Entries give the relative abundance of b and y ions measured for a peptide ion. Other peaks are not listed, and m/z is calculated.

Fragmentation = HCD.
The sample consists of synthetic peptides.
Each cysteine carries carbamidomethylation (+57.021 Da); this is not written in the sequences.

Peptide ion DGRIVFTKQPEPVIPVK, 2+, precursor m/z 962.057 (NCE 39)
147.113;71 y1,246.181;25 y2,329.157;16 b3
343.234;100 y3,442.241;8 b4,456.318;9 y4
523.293;11 b9^2,541.309;20 b5,684.867;10 b12^2
688.378;9 b6,789.425;19 b7,917.520;32 b8
1045.579;21 b9,1271.674;13 b11

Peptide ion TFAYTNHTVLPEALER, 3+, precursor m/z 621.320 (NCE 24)
175.119;2 y1,249.123;26 b2,320.160;7 b3
357.693;21 y6^2,414.235;3 y7^2,468.714;2 b8^2
488.283;3 y4,518.248;3 b9^2,574.790;2 b10^2
582.822;2 y10^2,617.325;2 y5,639.844;2 y11^2
690.367;8 y12^2,714.378;31 y6,771.899;22 y13^2
807.418;100 y14^2,827.462;8 y7,880.952;4 y15^2
926.531;4 y8,1027.578;3 y9,1035.489;5 b9
1148.573;6 b10

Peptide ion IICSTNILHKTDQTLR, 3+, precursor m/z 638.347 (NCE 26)
227.175;11 b2,387.206;3 b3,499.773;1 y8^2
517.309;2 y4,632.336;2 y5,669.878;2 y11^2
720.402;5 y12^2,733.384;2 y6,763.918;19 y13^2
843.933;100 y14^2,861.479;2 y7,900.475;10 y15^2
998.538;2 y8

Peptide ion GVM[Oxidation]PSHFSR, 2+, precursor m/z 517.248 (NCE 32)
157.097;19 b2,175.119;9 y1,262.151;4 y2
273.643;3 y4^2,304.133;9 b3,317.159;2 y5^2
365.685;11 y6^2,409.219;6 y3,430.192;3 b8^2
439.203;21 y7^2,546.278;10 y4,633.310;11 y5
730.363;100 y6,877.398;8 y7